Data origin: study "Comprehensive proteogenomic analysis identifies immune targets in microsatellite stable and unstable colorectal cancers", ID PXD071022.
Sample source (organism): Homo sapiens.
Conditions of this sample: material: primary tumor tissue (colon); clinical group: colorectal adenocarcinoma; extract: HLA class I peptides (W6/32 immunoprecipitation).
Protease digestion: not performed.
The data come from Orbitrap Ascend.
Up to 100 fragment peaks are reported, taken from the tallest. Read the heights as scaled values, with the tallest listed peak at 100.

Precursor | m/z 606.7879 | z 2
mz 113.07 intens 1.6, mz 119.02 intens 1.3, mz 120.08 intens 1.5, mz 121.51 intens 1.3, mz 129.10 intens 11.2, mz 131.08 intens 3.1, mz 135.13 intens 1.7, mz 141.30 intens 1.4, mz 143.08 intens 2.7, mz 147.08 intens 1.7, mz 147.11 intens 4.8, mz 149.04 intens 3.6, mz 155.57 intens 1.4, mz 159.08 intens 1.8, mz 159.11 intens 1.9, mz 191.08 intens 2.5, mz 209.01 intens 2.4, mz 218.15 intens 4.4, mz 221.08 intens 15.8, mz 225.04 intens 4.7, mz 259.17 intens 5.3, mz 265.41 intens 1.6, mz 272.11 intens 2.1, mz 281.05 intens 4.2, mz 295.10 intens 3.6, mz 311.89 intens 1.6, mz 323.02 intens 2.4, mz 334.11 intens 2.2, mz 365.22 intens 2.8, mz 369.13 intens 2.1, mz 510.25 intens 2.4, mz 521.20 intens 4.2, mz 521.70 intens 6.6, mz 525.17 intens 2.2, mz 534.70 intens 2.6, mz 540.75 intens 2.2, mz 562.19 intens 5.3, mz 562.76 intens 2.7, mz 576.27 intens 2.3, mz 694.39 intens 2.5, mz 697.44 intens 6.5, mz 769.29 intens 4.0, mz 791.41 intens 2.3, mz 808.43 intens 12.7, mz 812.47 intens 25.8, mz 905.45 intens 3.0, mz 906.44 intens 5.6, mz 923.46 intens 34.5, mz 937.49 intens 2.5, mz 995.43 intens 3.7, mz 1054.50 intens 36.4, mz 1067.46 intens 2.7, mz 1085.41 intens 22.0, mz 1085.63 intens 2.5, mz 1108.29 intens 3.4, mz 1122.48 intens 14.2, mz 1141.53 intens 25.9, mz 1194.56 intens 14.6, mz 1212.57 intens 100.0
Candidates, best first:
#1 ASMDNNSKFAK (0.99)
Intensity explained: 58% | Backbone bonds with an ion: 8 of 10 | From protein: Forkhead box protein O1 (FOXO1, Q12778) | Protein positions: 255-265 | Precursor neutral mass: 1211.561 Da
Ions assigned: 1212.57 -> prec, 1054.50 -> y9, 923.46 -> y8, 1141.53 -> y10, 808.43 -> y7, 129.10 -> y1-H2O, 906.44 -> y8-NH3, 147.11 -> y1, 218.15 -> y2, 995.43 -> b9, 131.08 -> a2, 905.45 -> y8-H2O, 365.22 -> y3, 562.76 -> y10-NH3++, 694.39 -> y6, 791.41 -> y7-NH3, 334.11 -> int(SMD), 272.11 -> b3-H2O, 159.08 -> b2, 120.08 -> immonium F